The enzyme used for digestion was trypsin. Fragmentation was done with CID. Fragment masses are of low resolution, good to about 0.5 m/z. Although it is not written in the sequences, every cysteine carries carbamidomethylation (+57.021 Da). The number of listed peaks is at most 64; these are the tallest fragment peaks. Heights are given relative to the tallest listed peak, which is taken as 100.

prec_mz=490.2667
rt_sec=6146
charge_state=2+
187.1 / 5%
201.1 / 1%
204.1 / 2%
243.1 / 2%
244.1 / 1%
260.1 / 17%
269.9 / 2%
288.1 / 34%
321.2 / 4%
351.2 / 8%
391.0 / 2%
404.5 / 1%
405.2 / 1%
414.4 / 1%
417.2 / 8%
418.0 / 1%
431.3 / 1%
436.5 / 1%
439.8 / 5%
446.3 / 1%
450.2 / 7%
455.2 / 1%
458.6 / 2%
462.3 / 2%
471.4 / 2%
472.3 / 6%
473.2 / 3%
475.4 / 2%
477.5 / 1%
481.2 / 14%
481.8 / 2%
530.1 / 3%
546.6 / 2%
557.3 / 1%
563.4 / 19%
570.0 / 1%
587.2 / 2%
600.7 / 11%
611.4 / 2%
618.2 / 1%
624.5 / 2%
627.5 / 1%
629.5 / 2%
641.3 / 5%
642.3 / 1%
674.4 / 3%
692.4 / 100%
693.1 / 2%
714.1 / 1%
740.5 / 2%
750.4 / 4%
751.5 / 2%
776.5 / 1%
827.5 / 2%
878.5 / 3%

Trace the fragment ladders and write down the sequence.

With a charge of 2+, the precursor at m/z 490.2667 amounts to 978.519 Da as a neutral molecule.

The y ions, taken from the C-terminus, build up from water plus a proton (19.018):
y? 351.2: +332.2 = an open gap
y? 450.2: +99.0 = V
y? 563.4: +113.2 = L/I
y? 692.4: +129.0 = E
y? 878.5: +186.1 = W
Remainder from the last y ion to MH+: 101.0 = T

b series (read from the N-terminus; start 1.007, a proton):
b2 288.1: +287.1 = a gap that fits M + R, or T + W (order open)
b3 417.2: +129.1 = E
b4 530.1: +112.9 = L/I
b5 629.5: +99.4 = V
Step from the last b ion to MH+ less water: 332.0 = an open gap

These steps get as far as TWELV(332.2 Da), leaving the gaps open. Any L could be I.

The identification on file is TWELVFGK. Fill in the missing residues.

Gap 332.2 -> FGK (332.185)
Peptide mass: 978.517 Da (calculated).

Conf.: near certain
Peak identities: 351.2 y3, 450.2 y4, 563.4 y5, 692.4 y6, 878.5 y7, 439.8 y7²⁺, 288.1 b2, 417.2 b3, 530.1 b4, 629.5 b5, 187.1 y2-NH3, 674.4 y6-H2O, 269.9 b2-H2O, 611.4 b5-H2O, 260.1 a2, 481.2 precursor-H2O²⁺, 418.0 b3 iso1